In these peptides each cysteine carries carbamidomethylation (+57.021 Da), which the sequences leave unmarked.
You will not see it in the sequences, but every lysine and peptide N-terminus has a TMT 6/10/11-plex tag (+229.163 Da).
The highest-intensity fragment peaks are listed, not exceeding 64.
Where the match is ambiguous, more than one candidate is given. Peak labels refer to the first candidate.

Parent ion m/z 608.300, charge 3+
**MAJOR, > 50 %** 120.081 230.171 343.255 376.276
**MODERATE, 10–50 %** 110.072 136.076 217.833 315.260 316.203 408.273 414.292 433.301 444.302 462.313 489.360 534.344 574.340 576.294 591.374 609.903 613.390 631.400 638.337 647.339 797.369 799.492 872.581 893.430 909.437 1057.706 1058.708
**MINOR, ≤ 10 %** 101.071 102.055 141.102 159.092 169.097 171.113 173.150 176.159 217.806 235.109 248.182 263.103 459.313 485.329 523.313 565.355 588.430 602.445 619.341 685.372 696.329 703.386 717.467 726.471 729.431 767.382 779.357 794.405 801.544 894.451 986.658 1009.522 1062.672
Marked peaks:
230.171,cleaved tag
120.081,immonium F
376.276,y1
909.437,b7
647.339,b5
574.340,y3-CH4SO
576.294,b4
638.337,y3
459.313,y2-CH4SO
794.405,b6
619.341,a5
523.313,y2
102.055,immonium E
703.386,y4-CH4SO
767.382,y4
696.329,y10²⁺
Possible identities:
  MAGSAFDFEN[Deamidated]M[Oxidation]K, 99%
PTMs: deamidation on N10 and oxidation on M11
Formula: C74[13C]8H125N15[15N]2O25S2
Calculated mass: 1821.8683 Da
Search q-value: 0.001
Protein: Rab GDP dissociation inhibitor alpha (Gdi1, P50398)
Position in protein: 424-435
Species: Rattus norvegicus
Neutral mass: 1821.878 Da
Order taken from the database: M1-A2, G3-S4

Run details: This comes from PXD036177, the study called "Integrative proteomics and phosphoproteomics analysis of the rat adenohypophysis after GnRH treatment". The sample analysed here came from Rattus norvegicus. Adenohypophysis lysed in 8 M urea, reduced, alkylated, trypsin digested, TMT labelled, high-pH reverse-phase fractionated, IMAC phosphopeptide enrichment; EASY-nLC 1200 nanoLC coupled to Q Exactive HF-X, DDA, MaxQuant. Experimental condition: material: adenohypophysis; multiplexed conditions: negative control and GnRH (gonadorelin) treated. Digestion enzyme: trypsin. The peptide ions were fragmented by HCD.